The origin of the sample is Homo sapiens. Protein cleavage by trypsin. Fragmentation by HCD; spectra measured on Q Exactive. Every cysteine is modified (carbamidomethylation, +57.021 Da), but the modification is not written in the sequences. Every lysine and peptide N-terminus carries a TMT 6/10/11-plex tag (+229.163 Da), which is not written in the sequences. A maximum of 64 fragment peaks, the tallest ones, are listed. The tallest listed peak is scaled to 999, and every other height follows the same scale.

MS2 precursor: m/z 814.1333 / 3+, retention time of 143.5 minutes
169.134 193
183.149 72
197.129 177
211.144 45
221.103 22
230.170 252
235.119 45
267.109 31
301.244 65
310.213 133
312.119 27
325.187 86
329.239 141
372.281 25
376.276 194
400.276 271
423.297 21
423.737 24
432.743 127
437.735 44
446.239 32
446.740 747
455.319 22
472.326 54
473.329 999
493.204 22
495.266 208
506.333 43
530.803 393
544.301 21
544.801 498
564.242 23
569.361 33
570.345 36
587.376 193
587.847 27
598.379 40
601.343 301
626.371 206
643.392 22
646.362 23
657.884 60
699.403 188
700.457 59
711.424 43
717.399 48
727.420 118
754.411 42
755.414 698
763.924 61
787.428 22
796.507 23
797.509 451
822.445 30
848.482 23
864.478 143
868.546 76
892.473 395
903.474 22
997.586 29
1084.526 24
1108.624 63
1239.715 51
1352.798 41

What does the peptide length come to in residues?
18 residues.

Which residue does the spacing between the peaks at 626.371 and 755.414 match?
Gap 129.043: glutamate (E), residue mass 129.043.

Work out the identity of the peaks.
[(376.276, "y(1) +K"), (473.329, "y(2) +P"), (587.376, "y(3) +N"), (700.457, "y(4) +L"), (797.509, "y(5) +P"), (868.546, "y(6) +A"), (997.586, "y(7) +E"), (1239.715, "y(9) +LT(fo)"), (1352.798, "y(10) +L"), (329.239, "b(1) +V"), (400.276, "b(2) +A"), (626.371, "b(4) +PE"), (755.414, "b(5) +E"), (892.473, "b(6) +H"), (446.740, "b(6)²⁺"), (495.266, "b(7)²⁺ +P"), (544.801, "b(8)²⁺ +V"), (601.343, "b(9)²⁺ +L"), (657.884, "b(10)²⁺ +L"), (822.445, "b(13)²⁺ +T(fo)EA"), (455.319, "y(2)-H2O"), (569.361, "y(3)-H2O"), (570.345, "y(3)-NH3"), (1108.624, "y(8)-H2O"), (437.735, "b(6)-H2O²⁺"), (301.244, "a(1)"), (372.281, "a(2)"), (598.379, "a(4)"), (727.420, "a(5)"), (864.478, "a(6)"), (169.134, "internal PV-CO"), (183.149, "internal PL-CO"), (197.129, "internal PV"), (211.144, "internal PL"), (235.119, "internal HP"), (267.109, "internal EH"), (310.213, "internal PVL"), (325.187, "internal PLN"), (423.297, "internal PVLL"), (493.204, "internal PEEH"), (230.170, "whole tag")]

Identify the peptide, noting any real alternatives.
VAPEEHPVLLT(fo)EAPLNPK
Confidence in the match: 0.90

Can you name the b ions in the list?
b1, b2, b4, b5, b6, b7, b8, b9, b10 and b13.

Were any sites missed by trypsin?
Missed sites: 0.